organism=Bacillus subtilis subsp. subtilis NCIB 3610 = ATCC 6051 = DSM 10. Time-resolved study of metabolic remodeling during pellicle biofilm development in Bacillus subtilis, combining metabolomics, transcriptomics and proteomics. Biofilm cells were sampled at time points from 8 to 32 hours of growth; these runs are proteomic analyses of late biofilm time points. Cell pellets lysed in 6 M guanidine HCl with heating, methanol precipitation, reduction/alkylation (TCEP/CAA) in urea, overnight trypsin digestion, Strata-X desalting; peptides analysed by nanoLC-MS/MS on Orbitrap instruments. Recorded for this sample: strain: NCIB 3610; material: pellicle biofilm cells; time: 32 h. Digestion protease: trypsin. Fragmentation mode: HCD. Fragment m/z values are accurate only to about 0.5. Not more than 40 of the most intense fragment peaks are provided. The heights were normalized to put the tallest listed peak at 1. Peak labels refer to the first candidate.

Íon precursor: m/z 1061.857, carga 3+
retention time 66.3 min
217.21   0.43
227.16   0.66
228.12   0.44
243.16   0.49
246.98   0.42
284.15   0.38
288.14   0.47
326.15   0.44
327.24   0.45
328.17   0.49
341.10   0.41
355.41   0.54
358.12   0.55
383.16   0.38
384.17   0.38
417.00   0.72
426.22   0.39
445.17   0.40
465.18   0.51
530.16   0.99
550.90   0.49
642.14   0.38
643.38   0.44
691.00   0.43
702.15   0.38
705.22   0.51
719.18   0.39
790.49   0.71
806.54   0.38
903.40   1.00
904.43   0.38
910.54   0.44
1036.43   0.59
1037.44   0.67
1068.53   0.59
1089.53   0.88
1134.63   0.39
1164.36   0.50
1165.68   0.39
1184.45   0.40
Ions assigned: y2 at 288.14; b3 at 328.17; b4 at 465.18; y4 at 530.16; y5 at 643.38; b7 at 790.49; y6 at 806.54; b9 at 1036.43; y8 at 1068.53
Call: VVEHPDIFVQNTEYTLDDFDYIIELR (0.90)
Mods: none; Monoisotopic mass: 3182.5448 Da; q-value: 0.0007; Organism: Bacillus subtilis; Neutral mass: 3182.549 Da; Order taken from the database: V1-E3, P5-I7, F8-V9, Q10-D18, F19-D20, I23-E24, L25-R26